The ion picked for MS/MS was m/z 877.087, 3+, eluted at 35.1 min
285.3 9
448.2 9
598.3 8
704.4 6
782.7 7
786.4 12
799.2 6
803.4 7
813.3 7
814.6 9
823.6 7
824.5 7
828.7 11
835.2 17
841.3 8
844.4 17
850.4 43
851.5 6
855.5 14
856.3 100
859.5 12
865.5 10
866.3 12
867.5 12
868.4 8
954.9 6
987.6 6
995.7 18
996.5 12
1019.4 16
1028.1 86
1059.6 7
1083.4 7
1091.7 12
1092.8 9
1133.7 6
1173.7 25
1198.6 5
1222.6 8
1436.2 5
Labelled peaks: {"285.3": "b2", "448.2": "b3", "598.3": "y10++ or y5-H2O", "704.4": "y12++", "782.7": "y19+++", "814.6": "y20-H2O+++", "828.7": "b20+++", "850.4": "y14++", "867.5": "y7", "868.4": "y7 isotope", "995.7": "y8", "996.5": "y8 isotope", "1059.6": "b8", "1091.7": "y18++", "1222.6": "b9"}
Plausible peptides:
1. [Carbamidomethyl]-LNYKPQEEYPDLSKHNNHM[Oxidation]AK (35%)
2. something else (65%)
Neutral mass: 2628.239 Da

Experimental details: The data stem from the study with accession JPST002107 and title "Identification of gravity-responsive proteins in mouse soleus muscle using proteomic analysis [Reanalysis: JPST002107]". The analysed material came from Mus musculus. Digestion protease: trypsin. What were the spectra measured on? LTQ Orbitrap Elite. Expect fragment mass errors of up to 0.5 m/z.